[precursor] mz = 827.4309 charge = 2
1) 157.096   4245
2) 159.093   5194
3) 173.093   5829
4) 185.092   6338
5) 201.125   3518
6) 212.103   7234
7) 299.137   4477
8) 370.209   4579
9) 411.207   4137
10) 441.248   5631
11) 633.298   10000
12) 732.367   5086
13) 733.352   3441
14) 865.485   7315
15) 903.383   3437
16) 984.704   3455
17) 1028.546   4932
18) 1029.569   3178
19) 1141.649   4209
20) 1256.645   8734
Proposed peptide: SPNVDLYPDLVFFK [0.99]
Chemical formula: C80H116N16O22; Precursor mass error: +1.4 ppm; Bonds covered: 7 of 13; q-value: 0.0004
Fragment annotation: 441.248 (y3), 865.485 (y7), 1028.546 (y8), 1141.649 (y9), 1256.645 (y10), 185.092 (b2), 299.137 (b3), 157.096 (a2), 212.103 (int PN)

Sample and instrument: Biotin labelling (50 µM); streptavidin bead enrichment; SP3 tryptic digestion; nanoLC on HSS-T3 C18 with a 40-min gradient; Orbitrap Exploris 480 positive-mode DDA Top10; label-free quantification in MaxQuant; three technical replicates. Sample details: organism: Plasmodium falciparum; strain: NF54; extract: streptavidin pull-down of biotinylated proteins; method: nanoLC-MS/MS Orbitrap Exploris 480 DDA positive mode. Enzyme: trypsin. For these spectra the fragmentation method was HCD.